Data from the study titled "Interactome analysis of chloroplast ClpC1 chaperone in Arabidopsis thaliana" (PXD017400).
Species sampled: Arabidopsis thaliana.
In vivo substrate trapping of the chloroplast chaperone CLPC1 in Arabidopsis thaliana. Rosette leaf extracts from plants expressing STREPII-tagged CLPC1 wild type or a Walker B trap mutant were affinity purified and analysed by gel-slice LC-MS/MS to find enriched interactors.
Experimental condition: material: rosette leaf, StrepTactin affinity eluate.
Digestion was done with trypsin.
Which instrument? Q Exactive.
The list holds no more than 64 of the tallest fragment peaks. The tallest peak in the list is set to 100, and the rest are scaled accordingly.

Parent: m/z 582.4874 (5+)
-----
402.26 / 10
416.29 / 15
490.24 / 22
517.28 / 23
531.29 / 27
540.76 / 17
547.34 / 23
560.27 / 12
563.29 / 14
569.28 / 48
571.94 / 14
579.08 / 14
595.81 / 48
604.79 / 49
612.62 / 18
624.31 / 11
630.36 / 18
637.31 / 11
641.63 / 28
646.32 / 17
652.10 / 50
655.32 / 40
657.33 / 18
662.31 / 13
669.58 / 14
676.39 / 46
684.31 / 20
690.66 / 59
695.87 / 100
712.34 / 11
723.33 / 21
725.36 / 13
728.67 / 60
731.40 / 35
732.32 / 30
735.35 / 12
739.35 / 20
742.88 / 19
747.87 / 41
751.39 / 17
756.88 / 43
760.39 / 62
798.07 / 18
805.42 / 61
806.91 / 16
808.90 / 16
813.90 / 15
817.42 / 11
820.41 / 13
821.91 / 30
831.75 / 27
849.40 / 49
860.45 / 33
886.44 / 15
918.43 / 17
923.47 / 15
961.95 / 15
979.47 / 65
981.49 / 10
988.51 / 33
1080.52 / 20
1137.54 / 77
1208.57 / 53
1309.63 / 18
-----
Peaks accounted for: y_9 1137.54, y_7 979.47, y_6 805.42, y_10 1208.57, y_10^2+ 604.79, y_9^2+ 569.28, y_5 676.39, y_13^2+ 747.87, y_11^2+ 655.32, y_22^3+ 831.75, y_4 547.34, y_7^2+ 490.24, y_8 1080.52, y_13-NH3^2+ 739.35, y_21^3+ 798.07, y_11 1309.63, y_8^2+ 540.76, y_11-H2O^2+ 646.32, b_17^2+ 886.44, y_3 416.29, prec-NH3^5+ 579.08, y_9-H2O^2+ 560.27
Match: SQAETGEIKGHYLNATAGTC[+71.0371]EEMIKR (20%) or SQAETGEIKGHYLNATAGTC[+71.0371]EEMLKR (20%)
These differ only by I and L, which have the same mass.
Observed mass: 2907.401 Da